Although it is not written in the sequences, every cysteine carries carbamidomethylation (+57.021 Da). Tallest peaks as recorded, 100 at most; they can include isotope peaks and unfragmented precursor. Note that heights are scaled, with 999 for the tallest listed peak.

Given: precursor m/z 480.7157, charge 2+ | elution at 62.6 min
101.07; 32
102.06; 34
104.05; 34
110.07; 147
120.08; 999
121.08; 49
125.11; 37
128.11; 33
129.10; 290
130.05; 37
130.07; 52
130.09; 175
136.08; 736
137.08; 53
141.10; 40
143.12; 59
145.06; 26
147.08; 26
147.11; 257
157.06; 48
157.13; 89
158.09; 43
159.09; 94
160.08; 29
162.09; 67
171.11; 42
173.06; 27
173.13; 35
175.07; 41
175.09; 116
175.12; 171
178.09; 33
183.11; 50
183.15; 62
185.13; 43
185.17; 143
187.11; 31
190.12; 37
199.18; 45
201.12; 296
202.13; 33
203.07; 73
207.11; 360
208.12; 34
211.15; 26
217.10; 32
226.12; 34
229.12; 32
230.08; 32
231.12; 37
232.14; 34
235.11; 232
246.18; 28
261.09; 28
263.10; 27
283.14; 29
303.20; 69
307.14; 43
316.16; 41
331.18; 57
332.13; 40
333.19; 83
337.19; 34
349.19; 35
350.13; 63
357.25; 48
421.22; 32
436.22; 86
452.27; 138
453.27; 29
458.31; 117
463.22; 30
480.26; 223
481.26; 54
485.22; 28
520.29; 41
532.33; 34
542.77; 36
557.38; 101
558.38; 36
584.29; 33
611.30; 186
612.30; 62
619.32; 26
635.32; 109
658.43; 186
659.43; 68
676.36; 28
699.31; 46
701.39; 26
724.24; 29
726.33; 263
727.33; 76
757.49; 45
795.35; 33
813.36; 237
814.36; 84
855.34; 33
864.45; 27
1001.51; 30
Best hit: FSDMFTGR, 99%
Calculated mass: 959.4171 Da; Precursor error: -0.3 ppm; Share of listed intensity explained: 36%; Backbone bonds with an ion: 6 of 7; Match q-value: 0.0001; From protein: Ran-GTPase activating protein 1 C-terminal domain-containing protein (A0A8R1WH66); Species: Bombyx mori; Order not fixed by the main ion series: M4-F5
Peak annotations:
104.05: imm M
120.08: imm F
121.08: imm F M+1
158.09: y1-NH3
175.12: y1
207.11: a2
208.12: a2 M+1
217.10: b2-H2O
232.14: y2
235.11: b2
316.16: y3-NH3
332.13: b3-H2O
333.19: y3
350.13: b3
611.30: y5
612.30: y5 M+1
726.33: y6
727.33: y6 M+1
795.35: y7-H2O
813.36: y7
814.36: y7 M+1
Probably mixed in: SDVTVALVR (2+), giving b2 203.07, y4 458.31, y5 557.38, y6 658.43, y7 757.49

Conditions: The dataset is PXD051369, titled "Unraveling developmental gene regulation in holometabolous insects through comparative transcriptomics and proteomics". Origin (species): Bombyx mori. Sample details: material: whole animal; time: pupa, day 3 post-pupation; stage: pupa. Digestion protease: trypsin. MS instrument: Orbitrap Exploris 480 | fragmentation: HCD.